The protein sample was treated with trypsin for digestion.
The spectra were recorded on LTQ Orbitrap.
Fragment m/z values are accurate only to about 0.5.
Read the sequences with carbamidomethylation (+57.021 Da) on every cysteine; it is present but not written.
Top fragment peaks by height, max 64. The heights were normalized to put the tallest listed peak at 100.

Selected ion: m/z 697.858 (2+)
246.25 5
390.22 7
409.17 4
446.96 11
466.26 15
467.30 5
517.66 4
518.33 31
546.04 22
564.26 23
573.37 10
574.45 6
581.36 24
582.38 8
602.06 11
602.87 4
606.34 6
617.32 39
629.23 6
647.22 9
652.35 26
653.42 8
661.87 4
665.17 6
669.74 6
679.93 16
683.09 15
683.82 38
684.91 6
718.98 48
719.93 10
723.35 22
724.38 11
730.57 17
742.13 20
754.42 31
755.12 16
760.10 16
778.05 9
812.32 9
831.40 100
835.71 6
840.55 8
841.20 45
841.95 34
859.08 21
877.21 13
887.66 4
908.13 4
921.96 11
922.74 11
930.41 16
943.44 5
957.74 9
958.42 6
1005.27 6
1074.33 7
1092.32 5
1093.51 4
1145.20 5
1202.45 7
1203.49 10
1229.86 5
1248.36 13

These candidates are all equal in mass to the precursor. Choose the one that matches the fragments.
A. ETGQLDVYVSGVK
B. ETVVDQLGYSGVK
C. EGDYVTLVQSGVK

The answer is C. Matching the b and y ions to the spectrum gives 7 for A, 8 for B and 16 for C.

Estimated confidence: 0.99
Labelled peaks: 831.40 (y8) | 617.32 (y6) | 518.33 (y5) | 564.26 (b5) | 546.04 (b5-H2O) | 730.57 (y7) | 930.41 (y9) | 1248.36 (b12) | 877.21 (b8) | 446.96 (b4-H2O) | 647.22 (b6-H2O) | 778.05 (b7) | 1074.33 (b10-H2O) | 390.22 (y4) | 665.17 (b6) | 1005.27 (b9) | 1092.32 (b10) | 246.25 (y2)